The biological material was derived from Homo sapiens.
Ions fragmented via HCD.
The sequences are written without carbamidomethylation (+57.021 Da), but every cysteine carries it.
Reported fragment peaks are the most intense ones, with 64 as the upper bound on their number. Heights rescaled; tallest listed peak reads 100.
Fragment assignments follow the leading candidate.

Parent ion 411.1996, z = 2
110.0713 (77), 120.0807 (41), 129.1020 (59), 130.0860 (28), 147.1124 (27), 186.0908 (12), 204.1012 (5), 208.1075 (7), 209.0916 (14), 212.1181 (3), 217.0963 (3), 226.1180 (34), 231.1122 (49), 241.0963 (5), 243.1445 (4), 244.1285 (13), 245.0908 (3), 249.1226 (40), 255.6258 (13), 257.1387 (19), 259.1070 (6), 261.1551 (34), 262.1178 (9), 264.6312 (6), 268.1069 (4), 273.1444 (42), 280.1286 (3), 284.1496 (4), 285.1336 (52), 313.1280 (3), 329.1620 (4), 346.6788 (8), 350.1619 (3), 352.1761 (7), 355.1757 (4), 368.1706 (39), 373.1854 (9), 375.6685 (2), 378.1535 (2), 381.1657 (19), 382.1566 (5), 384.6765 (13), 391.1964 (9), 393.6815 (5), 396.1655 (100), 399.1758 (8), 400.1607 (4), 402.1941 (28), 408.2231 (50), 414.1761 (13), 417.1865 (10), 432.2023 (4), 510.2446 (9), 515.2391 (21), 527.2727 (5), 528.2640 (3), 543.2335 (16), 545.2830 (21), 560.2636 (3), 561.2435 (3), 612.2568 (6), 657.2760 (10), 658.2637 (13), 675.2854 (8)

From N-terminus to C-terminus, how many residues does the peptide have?
Residues: 6.

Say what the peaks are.
147.1124 y1; 261.1551 y2; 408.2231 y3; 545.2830 y4; 273.1444 y4++; 346.6788 y5++; 414.1761 b3; 561.2435 b4; 675.2854 b5; 129.1020 y1-H2O; 130.0860 y1-NH3; 243.1445 y2-H2O; 244.1285 y2-NH3; 391.1964 y3-NH3; 527.2727 y4-H2O; 264.6312 y4-NH3++; 259.1070 b2-H2O; 396.1655 b3-H2O; 543.2335 b4-H2O; 657.2760 b5-H2O; 658.2637 b5-NH3; 249.1226 a2; 402.1941 parent-H2O++; 257.1387 int(FH-CO); 262.1178 int(FN); 285.1336 int(FH); 399.1758 int(HFN); 432.2023 int(FHF); 110.0713 immonium H; 120.0807 immonium F

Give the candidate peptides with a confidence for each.
1. [+42.0106]-SFHFNK: 99%

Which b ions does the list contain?
b3, b4 and b5.